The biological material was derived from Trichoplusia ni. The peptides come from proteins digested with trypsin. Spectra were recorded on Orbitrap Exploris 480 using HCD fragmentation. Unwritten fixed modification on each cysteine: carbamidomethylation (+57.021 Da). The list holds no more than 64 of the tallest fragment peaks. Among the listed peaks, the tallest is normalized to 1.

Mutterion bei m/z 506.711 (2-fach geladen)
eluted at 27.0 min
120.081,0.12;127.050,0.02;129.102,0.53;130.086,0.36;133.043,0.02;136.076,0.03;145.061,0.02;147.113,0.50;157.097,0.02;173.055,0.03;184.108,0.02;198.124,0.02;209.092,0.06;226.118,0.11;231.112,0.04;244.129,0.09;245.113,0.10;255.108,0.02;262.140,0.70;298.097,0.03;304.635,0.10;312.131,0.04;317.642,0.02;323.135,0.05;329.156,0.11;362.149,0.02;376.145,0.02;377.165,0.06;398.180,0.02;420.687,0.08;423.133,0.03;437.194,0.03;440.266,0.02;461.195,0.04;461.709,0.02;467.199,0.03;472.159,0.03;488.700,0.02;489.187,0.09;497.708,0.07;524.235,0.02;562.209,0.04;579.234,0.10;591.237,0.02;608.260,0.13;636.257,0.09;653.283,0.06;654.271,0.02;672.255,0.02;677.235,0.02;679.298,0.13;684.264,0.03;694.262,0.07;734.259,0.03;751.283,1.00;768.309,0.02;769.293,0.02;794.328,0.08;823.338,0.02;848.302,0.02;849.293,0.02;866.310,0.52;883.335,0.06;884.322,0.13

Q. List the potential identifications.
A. GDRCFDDK
Probability: 99%

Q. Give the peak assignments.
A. 120.081 = imm(F); 129.102 = y1-18; 130.086 = y1-17; 133.043 = imm(C(cam)); 145.061 = a2; 147.113 = y1; 173.055 = b2; 244.129 = y2-18; 245.113 = y2-17; 262.140 = y2; 312.131 = b3-17; 329.156 = b3; 376.145 = b6^2; 377.165 = y3; 420.687 = y6^2; 423.133 = internal CFD; 461.195 = a4; 472.159 = b4-17; 489.187 = b4; 497.708 = parent-18^2; 524.235 = y4; 579.234 = internal DRCF; 608.260 = a5; 636.257 = b5; 684.264 = y5; 734.259 = b6-17; 751.283 = b6; 823.338 = y6-17; 848.302 = b7-18; 866.310 = b7

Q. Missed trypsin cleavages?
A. Yes, 1: after R3.

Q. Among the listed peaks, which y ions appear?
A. y1, y2, y3, y4, y5 and y6.

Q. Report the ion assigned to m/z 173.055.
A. Peak m/z 173.055 -> b2: the first 2 residues (GD), charge 1+.